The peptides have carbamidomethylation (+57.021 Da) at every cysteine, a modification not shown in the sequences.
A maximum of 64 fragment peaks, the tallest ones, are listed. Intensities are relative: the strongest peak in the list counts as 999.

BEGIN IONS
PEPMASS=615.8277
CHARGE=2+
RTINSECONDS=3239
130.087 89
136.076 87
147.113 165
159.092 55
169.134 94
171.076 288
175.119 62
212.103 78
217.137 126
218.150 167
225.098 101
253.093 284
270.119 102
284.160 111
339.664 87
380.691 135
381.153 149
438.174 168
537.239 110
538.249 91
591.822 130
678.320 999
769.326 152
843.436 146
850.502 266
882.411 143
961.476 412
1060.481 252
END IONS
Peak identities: 147.113 -> y1; 218.150 -> y2; 850.502 -> y8; 253.093 -> b2; 381.153 -> b3; 438.174 -> b4; 537.239 -> b5; 130.087 -> y1-NH3; 769.326 -> b7-H2O; 882.411 -> b8-H2O; 225.098 -> a2; 136.076 -> imm Y
Proposed peptides:
- [+27.9949]-SHQGVYSLLAK: 0.85
- another sequence or form: 0.15
Modified residues: formylation on the N-terminus; Error: +0.3 ppm; Matched intensity: 37%; Bond coverage: 6 of 10; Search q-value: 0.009; Protein: Titin (Ttn, A2ASS6); Protein positions: 18377-18387; Residues the ladder does not order: S1-H2, Y6-L9

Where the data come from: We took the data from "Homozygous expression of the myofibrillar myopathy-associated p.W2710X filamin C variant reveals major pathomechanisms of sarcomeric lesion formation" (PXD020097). The sample is from Mus musculus. Conditions of this sample: material: soleus muscle fiber sarcoplasm, laser-microdissected; extract: tryptic digest. Digestion: trypsin. The instrument in this experiment was Q Exactive.